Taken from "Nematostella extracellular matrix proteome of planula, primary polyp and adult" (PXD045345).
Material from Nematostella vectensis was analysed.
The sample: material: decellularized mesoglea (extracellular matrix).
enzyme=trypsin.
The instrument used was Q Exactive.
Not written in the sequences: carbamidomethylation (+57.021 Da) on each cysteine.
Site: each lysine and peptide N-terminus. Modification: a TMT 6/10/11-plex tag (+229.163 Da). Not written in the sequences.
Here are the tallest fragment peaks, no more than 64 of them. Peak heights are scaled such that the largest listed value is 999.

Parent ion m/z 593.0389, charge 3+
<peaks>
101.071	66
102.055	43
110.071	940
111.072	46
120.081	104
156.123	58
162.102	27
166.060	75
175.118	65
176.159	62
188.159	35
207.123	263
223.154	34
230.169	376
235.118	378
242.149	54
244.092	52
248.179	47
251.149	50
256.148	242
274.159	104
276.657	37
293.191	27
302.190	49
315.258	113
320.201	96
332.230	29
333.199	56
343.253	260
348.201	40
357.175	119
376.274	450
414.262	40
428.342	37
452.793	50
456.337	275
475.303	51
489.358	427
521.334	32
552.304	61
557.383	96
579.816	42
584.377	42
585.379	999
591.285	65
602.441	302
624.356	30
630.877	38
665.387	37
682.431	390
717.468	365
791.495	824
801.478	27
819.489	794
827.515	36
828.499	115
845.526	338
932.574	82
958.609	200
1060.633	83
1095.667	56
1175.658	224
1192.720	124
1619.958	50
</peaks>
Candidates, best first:
1. ILEPHLQDILK | secure
Modified residues: only the fixed ones; Calculated monoisotopic mass: 1776.0915 Da; Matched intensity: 86%; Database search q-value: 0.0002; From protein: Uncharacterized protein (NEMVEDRAFT_v1g239975, A7RQI0); Position in protein: 419-429; Neutral mass: 1776.095 Da
Annotation:
y1	376.27
y2	489.36
y3	602.44
y4	717.47
y5	845.53
y6	958.61
y7	1095.67
y8	1192.72
b1	343.25
b2	456.34
b3	585.38
b4	682.43
b5	819.49
b6	932.57
b7	1060.63
b8	1175.66
y5-H2O	827.52
y5-NH3	828.50
y5-H2O(2+)	414.26
b5-H2O	801.48
b8-NH3(2+)	579.82
a1	315.26
a2	428.34
a3	557.38
a5	791.50
internal-PH-CO	207.12
internal-HL-CO	223.15
internal-PH	235.12
internal-LQ	242.15
internal-QD	244.09
internal-HL	251.15
internal-PHL	348.20
internal-LQD	357.18
internal-PHLQD	591.29
Q immonium	101.07
E immonium	102.06
H immonium	110.07
whole tag	230.17